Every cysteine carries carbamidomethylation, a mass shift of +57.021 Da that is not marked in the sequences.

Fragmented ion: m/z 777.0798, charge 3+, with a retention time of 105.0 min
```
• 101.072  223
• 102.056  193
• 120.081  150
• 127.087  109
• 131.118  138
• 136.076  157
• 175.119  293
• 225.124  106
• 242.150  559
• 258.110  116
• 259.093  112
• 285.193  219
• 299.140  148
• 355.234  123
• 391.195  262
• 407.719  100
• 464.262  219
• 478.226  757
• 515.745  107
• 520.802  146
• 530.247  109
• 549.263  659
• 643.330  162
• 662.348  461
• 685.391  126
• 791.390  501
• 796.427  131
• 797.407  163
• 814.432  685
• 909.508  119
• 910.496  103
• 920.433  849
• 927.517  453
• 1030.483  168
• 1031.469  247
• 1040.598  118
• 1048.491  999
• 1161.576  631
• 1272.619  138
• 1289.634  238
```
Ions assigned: y1 +R = 175.119 | y3 +SE = 391.195 | y4 +S = 478.226 | y5 +A = 549.263 | y6 +L = 662.348 | y7 +E = 791.390 | y8 +E = 920.433 | y9 +Q = 1048.491 | y10 +L = 1161.576 | y11 +Q = 1289.634 | b2 +[Carbamyl]-LK = 285.193 | b6 = 685.391 | b7 +E = 814.432 | b7^2 = 407.719 | b8 +I = 927.517 | b8^2 = 464.262 | b9 +L = 1040.598 | b9^2 = 520.802 | y9-H2O = 1030.483 | y9-NH3 = 1031.469 | y9-H2O^2 = 515.745 | y11-NH3 = 1272.619 | b7-H2O = 796.427 | b7-NH3 = 797.407 | b8-H2O = 909.508 | b8-NH3 = 910.496 | int. LQ = 242.150 | int. QE = 258.110 | int. EE = 259.093 | int. ILQ = 355.234 | imm. Q = 101.072 | imm. E = 102.056
ID: [Carbamyl]-LKSLEAEILQLQEELASSER (confidence 0.99)
Monoisotopic mass: 2328.2173 Da | Bond coverage: 14 of 19 | From protein: Myosin-10 (MYH10, P35580) | Taxon: Homo sapiens | Order taken from the database: L1-K2, S3-A6, S18-E19

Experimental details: Origin (species): Homo sapiens. Experimental condition: material: kidney tissue; method: LC-MS/MS, Q Exactive HF. The digest was prepared with trypsin. The experiment used HCD for fragmentation.